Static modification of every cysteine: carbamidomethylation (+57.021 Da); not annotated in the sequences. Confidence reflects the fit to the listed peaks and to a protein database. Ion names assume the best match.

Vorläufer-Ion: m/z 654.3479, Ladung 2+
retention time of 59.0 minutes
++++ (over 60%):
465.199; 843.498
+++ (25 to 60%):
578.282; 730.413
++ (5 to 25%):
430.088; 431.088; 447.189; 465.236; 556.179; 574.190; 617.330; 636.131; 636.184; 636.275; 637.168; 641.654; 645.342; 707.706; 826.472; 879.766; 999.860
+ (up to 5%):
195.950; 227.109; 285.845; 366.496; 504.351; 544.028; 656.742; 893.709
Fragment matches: {"447.189": "y4-H2O", "465.199": "y4", "578.282": "y5", "617.330": "b5", "645.342": "prec-H2O++", "730.413": "b6", "826.472": "b7-NH3", "843.498": "b7"}
Suggested sequence: IIFNEIIPDSF
Confidence: 85%
Modifications: none; Elemental formula: C63H94N12O18; Precursor error: +0.3 ppm; Bonds covered: 3 of 10; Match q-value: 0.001; Precursor neutral mass: 1306.681 Da; Peptide ends: one end was not made by the enzyme; Order not fixed by the main ion series: I1-E5, P8-F11

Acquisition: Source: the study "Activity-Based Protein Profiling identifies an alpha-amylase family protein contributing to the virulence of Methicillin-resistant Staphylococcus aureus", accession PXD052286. Sample: Staphylococcus aureus. Sample details: strain: USA300 JE2; material: cells; medium: tryptic soy agar with 100 mM MgCl2; time: 24 h growth; extract: streptavidin enrichment of probe-labelled proteins. Protease used: trypsin. Instrument: LTQ Orbitrap, CID.